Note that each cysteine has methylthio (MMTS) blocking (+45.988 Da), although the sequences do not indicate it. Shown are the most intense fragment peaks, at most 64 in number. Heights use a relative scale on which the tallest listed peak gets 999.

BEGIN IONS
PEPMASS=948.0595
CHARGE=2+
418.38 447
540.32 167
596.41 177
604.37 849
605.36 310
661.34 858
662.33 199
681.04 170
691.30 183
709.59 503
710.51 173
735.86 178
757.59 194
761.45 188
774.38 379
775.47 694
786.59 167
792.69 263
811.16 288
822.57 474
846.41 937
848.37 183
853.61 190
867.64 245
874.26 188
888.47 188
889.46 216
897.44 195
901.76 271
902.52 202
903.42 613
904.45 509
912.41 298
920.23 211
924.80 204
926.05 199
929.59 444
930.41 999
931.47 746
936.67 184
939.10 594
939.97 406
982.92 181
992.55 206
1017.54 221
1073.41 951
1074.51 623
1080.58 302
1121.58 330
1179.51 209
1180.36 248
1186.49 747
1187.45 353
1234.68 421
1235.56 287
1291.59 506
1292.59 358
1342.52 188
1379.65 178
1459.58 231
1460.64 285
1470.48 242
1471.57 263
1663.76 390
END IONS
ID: LVVIGAGVIGLELGSVWGR [very strong]
Molecular formula: C88H147N23O23; Share of listed intensity explained: 50%; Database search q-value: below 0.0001; Organism: Bemisia tabaci; Measured neutral mass: 1894.104 Da; Order taken from the database: L1-V3, G5-A6, G7-V8, G10-L11, S15-V16, G18-R19
Ion assignments:
ion	m/z
y3	418.38
y5	604.37
y6	661.34
y7	774.38
y8	903.42
y10	1073.41
y11	1186.49
y13	1342.52
y15++	735.86
y16++	792.69
b8	709.59
b9	822.57
b11	992.55
b12	1121.58
b13	1234.68
b14	1291.59
b17	1663.76
b8-H2O	691.30
precursor-H2O++	939.10
y5 isotope	605.36
y6 isotope	662.33
b8 isotope	710.51
y10 isotope	1074.51
y11 isotope	1187.45
b13 isotope	1235.56
b14 isotope	1292.59

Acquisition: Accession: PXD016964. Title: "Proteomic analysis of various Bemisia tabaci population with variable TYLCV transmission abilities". Material from Bemisia tabaci was analysed. Sample conditions: material: whole adult insects; medium: cotton seedlings. Peptides were produced with trypsin as the protease. Acquisition was done on LTQ Orbitrap Velos. MS2 resolution: low (0.5 m/z tolerance).